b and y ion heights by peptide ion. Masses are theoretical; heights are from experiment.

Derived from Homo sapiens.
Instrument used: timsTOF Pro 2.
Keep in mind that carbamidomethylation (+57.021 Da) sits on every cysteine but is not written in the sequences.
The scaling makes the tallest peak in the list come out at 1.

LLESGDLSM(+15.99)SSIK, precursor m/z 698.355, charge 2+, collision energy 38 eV
(953.461,1.000) y9
(1040.493,0.774) y10
(615.298,0.530) b6
(668.328,0.435) y6
(434.261,0.423) y4
(896.439,0.405) y8
(227.175,0.375) b2
(356.218,0.357) b3
(1169.535,0.298) y11
(781.412,0.274) y7
(815.415,0.208) b8

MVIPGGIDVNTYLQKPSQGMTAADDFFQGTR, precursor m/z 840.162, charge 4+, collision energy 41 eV
(608.315,1.000) y5
(1056.474,0.724) y9
(461.247,0.710) y4
(755.383,0.691) y6
(1049.505,0.671) y19++
(1131.036,0.625) y20++
(276.167,0.585) y2
(870.410,0.559) y7
(344.200,0.533) b3
(1000.020,0.520) b19++
(1127.512,0.513) y10
(783.407,0.493) b8
(1097.566,0.493) b11
(680.304,0.474) y12++
(985.437,0.454) y8
(668.380,0.434) b7
(1345.629,0.434) y24++
(1151.582,0.428) b22++
(333.188,0.421) y3
(498.274,0.401) b5
(1244.614,0.375) b24++
(992.963,0.329) y18++
(864.886,0.303) y16++
(555.296,0.270) b6
(1228.559,0.250) y11
(996.518,0.230) b10
(1430.682,0.132) y26++
(816.360,0.125) y15++

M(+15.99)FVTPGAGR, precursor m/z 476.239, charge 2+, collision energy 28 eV
(457.252,1.000) y5
(657.368,0.824) y7
(558.299,0.673) y6
(295.111,0.570) b2
(649.301,0.545) b6
(394.180,0.455) b3
(495.227,0.382) b4
(804.436,0.327) y8

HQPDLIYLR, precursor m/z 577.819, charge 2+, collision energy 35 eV
(889.514,1.000) y7
(266.125,0.491) b2
(288.203,0.267) y2
(677.434,0.250) y5
(1017.573,0.218) y8
(564.350,0.178) y4
(591.289,0.155) b5
(451.266,0.144) y3
(792.461,0.132) y6